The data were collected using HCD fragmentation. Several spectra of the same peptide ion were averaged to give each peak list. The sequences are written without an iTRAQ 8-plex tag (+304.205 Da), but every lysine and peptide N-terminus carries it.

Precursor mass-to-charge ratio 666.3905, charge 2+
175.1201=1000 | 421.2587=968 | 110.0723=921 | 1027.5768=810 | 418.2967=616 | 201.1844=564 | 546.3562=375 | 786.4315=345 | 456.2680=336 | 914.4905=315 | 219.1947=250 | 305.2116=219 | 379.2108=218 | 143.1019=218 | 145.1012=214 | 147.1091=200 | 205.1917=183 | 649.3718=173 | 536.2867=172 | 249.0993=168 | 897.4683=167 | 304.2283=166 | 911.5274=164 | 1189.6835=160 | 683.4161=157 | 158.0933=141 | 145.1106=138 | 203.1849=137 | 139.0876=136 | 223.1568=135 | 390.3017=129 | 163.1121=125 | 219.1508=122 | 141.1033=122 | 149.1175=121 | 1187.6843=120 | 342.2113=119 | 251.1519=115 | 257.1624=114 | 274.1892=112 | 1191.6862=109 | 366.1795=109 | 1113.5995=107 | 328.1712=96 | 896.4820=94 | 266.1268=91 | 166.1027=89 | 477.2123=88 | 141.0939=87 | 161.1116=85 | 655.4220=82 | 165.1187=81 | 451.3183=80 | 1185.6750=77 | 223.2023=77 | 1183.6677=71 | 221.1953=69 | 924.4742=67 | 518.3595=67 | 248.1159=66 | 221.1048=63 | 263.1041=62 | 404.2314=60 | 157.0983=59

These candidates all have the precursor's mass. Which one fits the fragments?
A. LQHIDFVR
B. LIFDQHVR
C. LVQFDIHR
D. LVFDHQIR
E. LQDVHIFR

A
Matched b and y ions: 12 for A, 4 for B, 3 for C, 3 for D and 5 for E.

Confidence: 99%
Marked peaks: 175.1201 y1 +R, 274.1892 y2 +V, 421.2587 y3 +F, 536.2867 y4 +D, 649.3718 y5 +I, 786.4315 y6 +H, 914.4905 y7 +Q, 418.2967 b1 +L, 546.3562 b2 +Q, 683.4161 b3 +H, 911.5274 b5 +ID, 456.2680 b5²⁺, 158.0933 y1-NH3, 257.1624 y2-NH3, 404.2314 y3-NH3, 896.4820 y7-H2O, 897.4683 y7-NH3, 390.3017 a1, 518.3595 a2, 655.4220 a3, 223.1568 HI-CO internal, 251.1519 HI internal, 263.1041 DF internal, 266.1268 QH internal, 366.1795 HID internal, 379.2108 QHI internal, 110.0723 immonium H, 305.2116 cleaved tag